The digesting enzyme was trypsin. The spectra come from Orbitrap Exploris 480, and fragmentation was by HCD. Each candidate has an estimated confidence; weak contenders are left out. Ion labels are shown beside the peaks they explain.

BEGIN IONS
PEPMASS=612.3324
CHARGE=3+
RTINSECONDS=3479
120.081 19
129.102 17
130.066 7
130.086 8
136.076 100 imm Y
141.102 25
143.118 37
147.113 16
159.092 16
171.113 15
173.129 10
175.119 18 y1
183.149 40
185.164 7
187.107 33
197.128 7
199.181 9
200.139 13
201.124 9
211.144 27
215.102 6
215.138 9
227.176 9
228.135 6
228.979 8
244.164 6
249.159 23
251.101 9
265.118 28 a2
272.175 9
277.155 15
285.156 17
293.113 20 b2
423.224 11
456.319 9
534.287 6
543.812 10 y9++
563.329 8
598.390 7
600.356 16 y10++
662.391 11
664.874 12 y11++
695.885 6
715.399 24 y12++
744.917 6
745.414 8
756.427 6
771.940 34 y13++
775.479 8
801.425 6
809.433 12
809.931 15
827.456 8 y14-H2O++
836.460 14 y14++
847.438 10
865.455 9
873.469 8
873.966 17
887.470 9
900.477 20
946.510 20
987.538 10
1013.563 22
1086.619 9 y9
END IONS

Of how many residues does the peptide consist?
The peptide has 15 residues.

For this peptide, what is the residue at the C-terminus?
Arginine, R.

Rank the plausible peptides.
YELTEIGKEEIEIIR
How sure: secure

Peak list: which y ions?
y1, y9, y10, y11, y12, y13 and y14.

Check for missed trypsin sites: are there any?
1 (after K8).

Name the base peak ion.
Identity of m/z 136.076: imm Y - the immonium ion of tyrosine.